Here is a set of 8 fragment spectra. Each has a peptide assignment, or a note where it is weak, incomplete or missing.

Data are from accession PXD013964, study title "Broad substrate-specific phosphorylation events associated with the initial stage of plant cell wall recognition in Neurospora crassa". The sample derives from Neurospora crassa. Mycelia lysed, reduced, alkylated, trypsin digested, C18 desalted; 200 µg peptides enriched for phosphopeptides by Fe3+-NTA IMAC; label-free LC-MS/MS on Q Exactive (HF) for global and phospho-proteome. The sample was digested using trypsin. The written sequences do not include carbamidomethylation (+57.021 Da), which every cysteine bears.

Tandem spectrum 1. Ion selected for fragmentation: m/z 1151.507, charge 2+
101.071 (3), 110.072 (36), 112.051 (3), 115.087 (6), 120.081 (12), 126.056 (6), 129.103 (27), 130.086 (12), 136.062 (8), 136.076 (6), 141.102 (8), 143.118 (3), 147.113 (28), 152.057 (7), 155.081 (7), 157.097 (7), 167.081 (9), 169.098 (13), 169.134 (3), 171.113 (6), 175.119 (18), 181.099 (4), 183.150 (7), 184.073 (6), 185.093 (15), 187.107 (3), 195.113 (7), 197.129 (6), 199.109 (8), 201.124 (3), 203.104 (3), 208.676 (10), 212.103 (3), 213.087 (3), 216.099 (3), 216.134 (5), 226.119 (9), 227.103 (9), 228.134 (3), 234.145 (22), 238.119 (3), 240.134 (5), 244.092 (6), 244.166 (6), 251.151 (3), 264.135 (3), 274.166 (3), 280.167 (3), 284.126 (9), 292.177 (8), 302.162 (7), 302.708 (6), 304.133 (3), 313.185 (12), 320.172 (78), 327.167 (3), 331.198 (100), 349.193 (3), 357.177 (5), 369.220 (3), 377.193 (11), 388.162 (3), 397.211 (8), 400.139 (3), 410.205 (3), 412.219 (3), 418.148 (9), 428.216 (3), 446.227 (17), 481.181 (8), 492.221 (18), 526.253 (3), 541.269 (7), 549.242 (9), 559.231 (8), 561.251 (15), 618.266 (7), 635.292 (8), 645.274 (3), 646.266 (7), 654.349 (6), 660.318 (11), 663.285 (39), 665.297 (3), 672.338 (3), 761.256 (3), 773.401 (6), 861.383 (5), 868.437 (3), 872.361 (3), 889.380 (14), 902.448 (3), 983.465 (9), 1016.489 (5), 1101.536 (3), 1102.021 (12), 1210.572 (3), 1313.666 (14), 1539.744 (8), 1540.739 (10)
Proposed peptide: none found

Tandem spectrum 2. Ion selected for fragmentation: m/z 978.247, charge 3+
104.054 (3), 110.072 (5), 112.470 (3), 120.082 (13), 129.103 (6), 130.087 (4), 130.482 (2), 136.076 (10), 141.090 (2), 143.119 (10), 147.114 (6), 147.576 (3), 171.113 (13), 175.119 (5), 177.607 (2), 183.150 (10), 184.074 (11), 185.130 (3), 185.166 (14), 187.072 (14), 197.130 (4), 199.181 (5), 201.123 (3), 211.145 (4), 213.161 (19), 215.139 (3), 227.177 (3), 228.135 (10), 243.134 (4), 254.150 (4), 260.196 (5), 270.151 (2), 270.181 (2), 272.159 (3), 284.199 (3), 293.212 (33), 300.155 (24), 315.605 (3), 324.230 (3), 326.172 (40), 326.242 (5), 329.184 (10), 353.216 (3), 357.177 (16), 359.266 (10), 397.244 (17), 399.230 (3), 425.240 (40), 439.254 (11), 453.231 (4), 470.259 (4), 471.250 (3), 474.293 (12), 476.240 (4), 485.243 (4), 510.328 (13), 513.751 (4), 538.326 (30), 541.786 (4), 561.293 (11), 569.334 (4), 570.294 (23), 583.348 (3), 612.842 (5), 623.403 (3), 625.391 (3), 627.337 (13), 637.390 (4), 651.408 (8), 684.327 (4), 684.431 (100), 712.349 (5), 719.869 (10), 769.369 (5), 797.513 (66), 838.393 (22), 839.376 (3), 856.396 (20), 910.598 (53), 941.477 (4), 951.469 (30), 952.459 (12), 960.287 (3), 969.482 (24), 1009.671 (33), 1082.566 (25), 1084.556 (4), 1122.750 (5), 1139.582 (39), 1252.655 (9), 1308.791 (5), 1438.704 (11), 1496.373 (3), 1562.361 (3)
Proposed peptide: no reliable match

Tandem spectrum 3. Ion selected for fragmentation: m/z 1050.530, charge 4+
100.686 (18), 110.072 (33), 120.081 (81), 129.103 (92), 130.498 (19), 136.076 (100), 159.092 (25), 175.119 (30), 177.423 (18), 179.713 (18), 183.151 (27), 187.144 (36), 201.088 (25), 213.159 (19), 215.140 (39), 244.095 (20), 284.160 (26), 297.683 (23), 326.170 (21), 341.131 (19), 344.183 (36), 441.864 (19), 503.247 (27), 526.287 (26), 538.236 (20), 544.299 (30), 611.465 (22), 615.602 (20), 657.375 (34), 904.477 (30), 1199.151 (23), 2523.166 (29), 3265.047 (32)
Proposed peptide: unidentified

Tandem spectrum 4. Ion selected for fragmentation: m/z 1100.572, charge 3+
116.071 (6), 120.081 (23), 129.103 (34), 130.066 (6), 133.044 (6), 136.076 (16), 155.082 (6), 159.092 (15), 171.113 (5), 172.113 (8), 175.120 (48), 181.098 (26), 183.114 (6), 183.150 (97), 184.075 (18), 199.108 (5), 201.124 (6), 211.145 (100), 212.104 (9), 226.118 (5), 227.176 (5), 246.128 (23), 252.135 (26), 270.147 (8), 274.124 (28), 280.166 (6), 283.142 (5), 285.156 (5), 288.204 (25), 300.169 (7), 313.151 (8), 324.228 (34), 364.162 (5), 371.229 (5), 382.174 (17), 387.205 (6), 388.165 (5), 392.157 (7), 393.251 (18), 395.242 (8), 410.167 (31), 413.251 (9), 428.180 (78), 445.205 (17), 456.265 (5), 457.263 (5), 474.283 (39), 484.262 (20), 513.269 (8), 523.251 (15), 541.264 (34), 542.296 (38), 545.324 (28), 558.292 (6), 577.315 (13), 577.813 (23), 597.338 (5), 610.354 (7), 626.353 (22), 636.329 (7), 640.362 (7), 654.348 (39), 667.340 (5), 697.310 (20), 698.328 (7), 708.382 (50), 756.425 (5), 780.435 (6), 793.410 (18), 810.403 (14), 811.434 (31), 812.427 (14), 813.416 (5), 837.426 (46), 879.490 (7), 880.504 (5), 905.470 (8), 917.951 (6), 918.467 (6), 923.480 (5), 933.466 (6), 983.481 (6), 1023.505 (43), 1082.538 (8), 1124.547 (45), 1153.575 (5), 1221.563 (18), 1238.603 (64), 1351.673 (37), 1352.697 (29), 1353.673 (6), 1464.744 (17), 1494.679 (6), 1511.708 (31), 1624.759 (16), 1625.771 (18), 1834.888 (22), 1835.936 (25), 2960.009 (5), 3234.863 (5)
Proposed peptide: unassigned

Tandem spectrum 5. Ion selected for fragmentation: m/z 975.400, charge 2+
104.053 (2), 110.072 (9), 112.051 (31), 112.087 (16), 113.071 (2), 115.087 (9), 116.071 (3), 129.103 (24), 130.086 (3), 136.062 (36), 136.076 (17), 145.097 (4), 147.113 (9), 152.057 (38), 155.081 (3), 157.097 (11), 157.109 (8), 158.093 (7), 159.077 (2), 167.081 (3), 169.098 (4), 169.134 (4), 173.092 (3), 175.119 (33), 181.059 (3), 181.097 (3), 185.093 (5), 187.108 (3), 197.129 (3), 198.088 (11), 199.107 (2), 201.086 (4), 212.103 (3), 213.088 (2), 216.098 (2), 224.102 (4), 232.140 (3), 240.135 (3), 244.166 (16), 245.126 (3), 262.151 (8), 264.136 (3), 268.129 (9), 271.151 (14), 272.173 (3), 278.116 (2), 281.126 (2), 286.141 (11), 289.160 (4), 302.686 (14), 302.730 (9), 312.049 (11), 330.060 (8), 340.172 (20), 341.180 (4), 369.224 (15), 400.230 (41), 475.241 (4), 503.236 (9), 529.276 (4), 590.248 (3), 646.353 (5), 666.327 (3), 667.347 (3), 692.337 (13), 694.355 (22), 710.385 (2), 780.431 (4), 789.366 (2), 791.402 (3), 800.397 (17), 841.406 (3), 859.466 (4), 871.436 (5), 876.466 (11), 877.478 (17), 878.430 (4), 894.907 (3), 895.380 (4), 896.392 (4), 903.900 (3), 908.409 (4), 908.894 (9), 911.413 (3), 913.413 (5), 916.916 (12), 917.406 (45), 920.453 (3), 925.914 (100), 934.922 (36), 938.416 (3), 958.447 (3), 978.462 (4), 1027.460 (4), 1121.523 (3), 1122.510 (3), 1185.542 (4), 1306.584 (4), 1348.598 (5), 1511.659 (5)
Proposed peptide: not identified

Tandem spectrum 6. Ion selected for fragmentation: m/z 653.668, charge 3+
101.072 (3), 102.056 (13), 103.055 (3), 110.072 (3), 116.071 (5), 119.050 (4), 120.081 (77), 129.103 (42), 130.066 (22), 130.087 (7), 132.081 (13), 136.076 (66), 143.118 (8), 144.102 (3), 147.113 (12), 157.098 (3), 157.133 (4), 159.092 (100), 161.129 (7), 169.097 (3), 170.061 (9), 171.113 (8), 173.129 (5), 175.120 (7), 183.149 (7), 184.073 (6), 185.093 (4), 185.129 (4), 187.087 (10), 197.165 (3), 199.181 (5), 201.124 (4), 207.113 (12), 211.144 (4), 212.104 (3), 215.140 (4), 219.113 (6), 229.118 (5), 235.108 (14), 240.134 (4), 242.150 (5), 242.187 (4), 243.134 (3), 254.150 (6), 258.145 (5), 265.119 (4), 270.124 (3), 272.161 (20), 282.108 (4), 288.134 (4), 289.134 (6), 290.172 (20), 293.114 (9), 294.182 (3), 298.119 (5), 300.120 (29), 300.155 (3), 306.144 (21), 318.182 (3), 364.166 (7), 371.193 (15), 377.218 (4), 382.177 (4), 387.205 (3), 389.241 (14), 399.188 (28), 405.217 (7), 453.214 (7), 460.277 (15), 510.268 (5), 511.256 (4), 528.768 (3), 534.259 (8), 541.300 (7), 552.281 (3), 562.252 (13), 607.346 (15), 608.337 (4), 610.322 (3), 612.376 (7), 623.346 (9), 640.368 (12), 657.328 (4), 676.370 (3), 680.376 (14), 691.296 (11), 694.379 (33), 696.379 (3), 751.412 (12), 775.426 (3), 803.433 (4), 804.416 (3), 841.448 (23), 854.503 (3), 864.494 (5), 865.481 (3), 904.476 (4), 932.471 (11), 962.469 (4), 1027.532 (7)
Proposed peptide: no confident match

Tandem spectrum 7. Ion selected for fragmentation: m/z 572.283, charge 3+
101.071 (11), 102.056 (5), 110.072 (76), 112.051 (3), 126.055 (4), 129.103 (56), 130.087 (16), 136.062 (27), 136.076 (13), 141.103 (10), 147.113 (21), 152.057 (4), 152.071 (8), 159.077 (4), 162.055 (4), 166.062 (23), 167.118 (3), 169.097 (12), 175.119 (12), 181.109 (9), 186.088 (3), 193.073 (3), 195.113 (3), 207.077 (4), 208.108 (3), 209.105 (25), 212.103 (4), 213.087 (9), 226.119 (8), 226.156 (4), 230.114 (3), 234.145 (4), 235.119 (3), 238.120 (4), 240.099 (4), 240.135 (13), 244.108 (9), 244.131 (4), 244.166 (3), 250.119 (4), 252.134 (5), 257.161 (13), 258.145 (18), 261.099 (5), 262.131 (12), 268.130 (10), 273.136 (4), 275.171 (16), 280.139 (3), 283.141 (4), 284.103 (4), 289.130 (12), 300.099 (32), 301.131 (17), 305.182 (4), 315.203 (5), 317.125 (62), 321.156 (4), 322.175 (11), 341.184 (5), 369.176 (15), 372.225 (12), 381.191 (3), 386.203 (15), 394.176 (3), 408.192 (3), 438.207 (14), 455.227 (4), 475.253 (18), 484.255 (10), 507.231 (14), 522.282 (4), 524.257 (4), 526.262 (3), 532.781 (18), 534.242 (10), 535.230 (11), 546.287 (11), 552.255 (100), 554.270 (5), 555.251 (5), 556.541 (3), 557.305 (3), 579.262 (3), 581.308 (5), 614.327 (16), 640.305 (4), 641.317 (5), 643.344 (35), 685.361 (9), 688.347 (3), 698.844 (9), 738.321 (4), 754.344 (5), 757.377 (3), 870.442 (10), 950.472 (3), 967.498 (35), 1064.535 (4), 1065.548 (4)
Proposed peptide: unidentified

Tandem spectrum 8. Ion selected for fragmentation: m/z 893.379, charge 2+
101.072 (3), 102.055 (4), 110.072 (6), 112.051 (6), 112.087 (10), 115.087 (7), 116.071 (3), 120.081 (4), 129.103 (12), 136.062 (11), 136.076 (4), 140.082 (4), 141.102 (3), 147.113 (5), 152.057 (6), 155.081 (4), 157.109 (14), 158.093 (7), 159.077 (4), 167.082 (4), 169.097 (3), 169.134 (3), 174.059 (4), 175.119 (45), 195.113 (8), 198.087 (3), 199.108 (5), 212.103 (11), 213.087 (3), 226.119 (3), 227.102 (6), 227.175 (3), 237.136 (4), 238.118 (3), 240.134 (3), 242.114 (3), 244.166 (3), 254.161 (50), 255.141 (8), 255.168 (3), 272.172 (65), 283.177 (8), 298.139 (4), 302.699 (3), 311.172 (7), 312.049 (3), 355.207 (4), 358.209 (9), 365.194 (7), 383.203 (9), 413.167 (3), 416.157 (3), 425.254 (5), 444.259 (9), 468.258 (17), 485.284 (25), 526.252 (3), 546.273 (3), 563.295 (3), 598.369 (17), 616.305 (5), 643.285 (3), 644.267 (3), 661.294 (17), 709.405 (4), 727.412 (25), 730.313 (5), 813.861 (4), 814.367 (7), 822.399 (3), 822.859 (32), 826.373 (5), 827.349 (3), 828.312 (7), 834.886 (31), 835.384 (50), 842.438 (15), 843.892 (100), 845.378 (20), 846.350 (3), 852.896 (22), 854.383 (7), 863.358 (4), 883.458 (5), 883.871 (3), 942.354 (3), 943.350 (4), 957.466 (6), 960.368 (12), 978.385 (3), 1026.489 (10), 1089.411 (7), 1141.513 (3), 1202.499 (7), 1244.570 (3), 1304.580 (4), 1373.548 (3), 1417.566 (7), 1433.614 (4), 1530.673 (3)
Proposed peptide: RPEYDS[Phospho]DDELPGGVR via the M+1 peak [probable]
Marked peaks:
843.892: precursor-H3PO4^2+
254.161: b2
175.119: y1
727.412: y7
485.284: y5
598.369: y6
468.258: y5-NH3
661.294: b5
842.438: y8
157.109: y1-H2O
960.368: b8-H3PO4
212.103: internal-PGG
112.087: imm R-NH3
1026.489: y10-H3PO4
383.203: b3
311.172: internal-PGGV
158.093: y1-NH3
1089.411: b9-H3PO4
365.194: b3-H2O
1202.499: b10-H3PO4
227.102: internal-PE
957.466: y9
199.108: internal-PE-CO
730.313: b6-H3PO4
1433.614: y13-H3PO4
237.136: b2-NH3
1304.580: y12-H3PO4
102.055: imm E
136.076: imm Y
709.405: y7-H2O
155.081: internal-PG
355.207: a3
644.267: b5-NH3
1530.673: y14-H3PO4
546.273: b4
1141.513: y11-H3PO4
643.285: b5-H2O
883.871: precursor-H2O^2+